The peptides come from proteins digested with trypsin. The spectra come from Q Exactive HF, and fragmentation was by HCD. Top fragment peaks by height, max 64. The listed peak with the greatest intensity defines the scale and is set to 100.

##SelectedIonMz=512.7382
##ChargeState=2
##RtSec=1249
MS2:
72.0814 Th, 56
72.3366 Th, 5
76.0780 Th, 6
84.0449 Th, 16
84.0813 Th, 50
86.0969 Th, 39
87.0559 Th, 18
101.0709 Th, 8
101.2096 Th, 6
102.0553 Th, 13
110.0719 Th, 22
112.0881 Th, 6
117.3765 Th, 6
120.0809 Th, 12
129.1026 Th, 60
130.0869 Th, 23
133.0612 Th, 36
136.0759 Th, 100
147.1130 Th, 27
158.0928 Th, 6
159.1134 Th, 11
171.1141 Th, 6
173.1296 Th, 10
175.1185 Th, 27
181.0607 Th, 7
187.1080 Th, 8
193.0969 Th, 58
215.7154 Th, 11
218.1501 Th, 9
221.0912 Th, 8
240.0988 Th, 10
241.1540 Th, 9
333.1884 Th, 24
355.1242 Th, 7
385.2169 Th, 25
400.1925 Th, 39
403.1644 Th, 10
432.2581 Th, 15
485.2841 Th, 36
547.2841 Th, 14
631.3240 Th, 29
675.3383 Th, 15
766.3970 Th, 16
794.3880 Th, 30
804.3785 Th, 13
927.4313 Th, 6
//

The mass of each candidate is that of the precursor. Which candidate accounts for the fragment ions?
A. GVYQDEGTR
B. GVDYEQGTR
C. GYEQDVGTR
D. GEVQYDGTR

GYEQDVGTR, candidate C. The matched b and y ions number 2 for A, 2 for B, 7 for C and 2 for D.

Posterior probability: 99%
Fragment ions: {"Y immonium": 136.08, "a2": 193.10, "V immonium": 72.08, "y1": 175.12, "y3": 333.19, "E-H2O immonium": 84.04, "y6": 675.34, "y4": 432.26, "y5": 547.28, "y7": 804.38, "E immonium": 102.06, "b2": 221.09, "Q immonium": 101.07, "y1-NH3": 158.09, "R-NH3 immonium": 112.09}